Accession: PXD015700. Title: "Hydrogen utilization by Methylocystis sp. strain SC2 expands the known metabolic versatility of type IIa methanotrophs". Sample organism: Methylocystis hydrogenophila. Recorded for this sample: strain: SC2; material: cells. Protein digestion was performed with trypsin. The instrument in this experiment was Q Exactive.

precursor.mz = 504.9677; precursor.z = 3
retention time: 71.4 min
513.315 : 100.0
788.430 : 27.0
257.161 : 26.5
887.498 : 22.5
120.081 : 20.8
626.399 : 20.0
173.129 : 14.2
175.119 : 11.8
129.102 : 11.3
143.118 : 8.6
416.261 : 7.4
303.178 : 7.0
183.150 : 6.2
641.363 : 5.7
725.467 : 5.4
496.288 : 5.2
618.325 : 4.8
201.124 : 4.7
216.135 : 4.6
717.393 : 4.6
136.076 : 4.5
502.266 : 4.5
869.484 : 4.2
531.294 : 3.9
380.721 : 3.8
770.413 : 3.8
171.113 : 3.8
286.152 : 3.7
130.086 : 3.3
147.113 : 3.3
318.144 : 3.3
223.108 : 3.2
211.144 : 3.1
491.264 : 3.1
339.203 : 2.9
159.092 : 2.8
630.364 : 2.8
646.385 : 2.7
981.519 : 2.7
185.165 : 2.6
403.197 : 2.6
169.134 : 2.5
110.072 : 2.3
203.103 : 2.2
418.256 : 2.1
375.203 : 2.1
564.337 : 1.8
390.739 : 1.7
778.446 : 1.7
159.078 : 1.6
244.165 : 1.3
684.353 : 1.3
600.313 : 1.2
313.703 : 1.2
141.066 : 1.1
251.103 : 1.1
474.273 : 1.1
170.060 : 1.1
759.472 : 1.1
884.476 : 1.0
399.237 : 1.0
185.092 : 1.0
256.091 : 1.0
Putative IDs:
1. GLSKPTGFVLPIQR (0.99)
Mods: none | Monoisotopic mass: 1511.8824 Da | Explained intensity: 79% | Neutral mass: 1511.881 Da
Matched peaks:
513.315 : 100.0 = y4
788.430 : 27.0 = b8
257.161 : 26.5 = y4++
887.498 : 22.5 = b9
120.081 : 20.8 = imm F
626.399 : 20.0 = y5
173.129 : 14.2 = int LS-CO
175.119 : 11.8 = y1
129.102 : 11.3 = none
143.118 : 8.6 = a2
416.261 : 7.4 = y3
303.178 : 7.0 = y2
183.150 : 6.2 = int LP-CO
641.363 : 5.7 = b7
725.467 : 5.4 = y6
496.288 : 5.2 = y4-NH3
618.325 : 4.8 = none
201.124 : 4.7 = int LS
216.135 : 4.6 = int SK
717.393 : 4.6 = none
136.076 : 4.5 = none
502.266 : 4.5 = int PTGFV
869.484 : 4.2 = b9-H2O
531.294 : 3.9 = none
380.721 : 3.8 = none
770.413 : 3.8 = b8-H2O
171.113 : 3.8 = b2
286.152 : 3.7 = y2-NH3
130.086 : 3.3 = none
147.113 : 3.3 = none
318.144 : 3.3 = none
223.108 : 3.2 = none
211.144 : 3.1 = int LP
491.264 : 3.1 = none
339.203 : 2.9 = int PIQ
159.092 : 2.8 = none
630.364 : 2.8 = none
646.385 : 2.7 = none
981.519 : 2.7 = none
185.165 : 2.6 = none
403.197 : 2.6 = int PTGF
169.134 : 2.5 = none
110.072 : 2.3 = none
203.103 : 2.2 = none
418.256 : 2.1 = none
375.203 : 2.1 = none
564.337 : 1.8 = y10++
390.739 : 1.7 = none
778.446 : 1.7 = none
159.078 : 1.6 = int TG
244.165 : 1.3 = none
684.353 : 1.3 = none
600.313 : 1.2 = none
313.703 : 1.2 = y5++
141.066 : 1.1 = int TG-H2O
251.103 : 1.1 = none
474.273 : 1.1 = none
170.060 : 1.1 = none
759.472 : 1.1 = none
884.476 : 1.0 = none
399.237 : 1.0 = y3-NH3
185.092 : 1.0 = none
256.091 : 1.0 = none